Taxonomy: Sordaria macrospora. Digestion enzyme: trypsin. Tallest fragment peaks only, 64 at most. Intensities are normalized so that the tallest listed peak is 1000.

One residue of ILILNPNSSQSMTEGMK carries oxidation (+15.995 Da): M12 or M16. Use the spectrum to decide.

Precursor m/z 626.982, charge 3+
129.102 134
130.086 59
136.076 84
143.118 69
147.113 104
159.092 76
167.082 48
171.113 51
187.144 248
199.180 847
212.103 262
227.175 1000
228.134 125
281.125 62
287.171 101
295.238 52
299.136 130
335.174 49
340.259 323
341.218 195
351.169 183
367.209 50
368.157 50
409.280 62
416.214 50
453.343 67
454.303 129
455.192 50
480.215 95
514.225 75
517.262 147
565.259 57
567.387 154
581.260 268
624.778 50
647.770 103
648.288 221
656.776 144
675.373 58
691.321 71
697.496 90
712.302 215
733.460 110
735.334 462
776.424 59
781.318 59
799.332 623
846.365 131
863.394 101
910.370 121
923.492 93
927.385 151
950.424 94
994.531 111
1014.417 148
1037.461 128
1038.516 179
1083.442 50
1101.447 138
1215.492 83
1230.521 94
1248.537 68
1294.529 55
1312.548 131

The assignment to M16 agrees with y3+ at 351.169, y4+ at 480.215 and y5+ at 581.260, while the assignment to M12 does not. The location is M16: ILILNPNSSQSMTEGM[Oxidation]K.

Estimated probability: 0.98
Identified fragments: 129.102 = y1-H2O+ | 130.086 = y1-NH3+ | 147.113 = y1+ | 199.180 = a2+ | 212.103 = int(NP) | 227.175 = b2+ | 281.125 = int(PNS-H2O) | 287.171 = y3-CH4SO+ | 299.136 = int(PNS) | 340.259 = b3+ | 341.218 = int(ILN) | 351.169 = y3+ | 416.214 = y4-CH4SO+ | 453.343 = b4+ | 454.303 = int(LILN) | 455.192 = y8-H2O++ | 480.215 = y4+ | 514.225 = int(PNSSQ) | 517.262 = y5-CH4SO+ | 567.387 = b5+ | 581.260 = y5+ | 624.778 = y12-CH4SO++ | 647.770 = y12-H2O++ | 656.776 = y12++ | 712.302 = y6+ | 735.334 = y7-CH4SO+ | 781.318 = y7-H2O+ | 799.332 = y7+ | 863.394 = y8-CH4SO+ | 910.370 = y8-NH3+ | 927.385 = y8+ | 950.424 = y9-CH4SO+ | 1014.417 = y9+ | 1037.461 = y10-CH4SO+ | 1083.442 = y10-H2O+ | 1101.447 = y10+ | 1215.492 = y11+ | 1294.529 = y12-H2O+ | 1312.548 = y12+
Likely interfering peptide: VAGAAISSHM[Oxidation]DIDKVAFTGSTVVGR, 4+, precursor 627.07. Ions: 171.113 = b2+ | 228.134 = b3+ | 675.373 = y7+ | 776.424 = y8+ | 923.492 = y9+ | 994.531 = y10+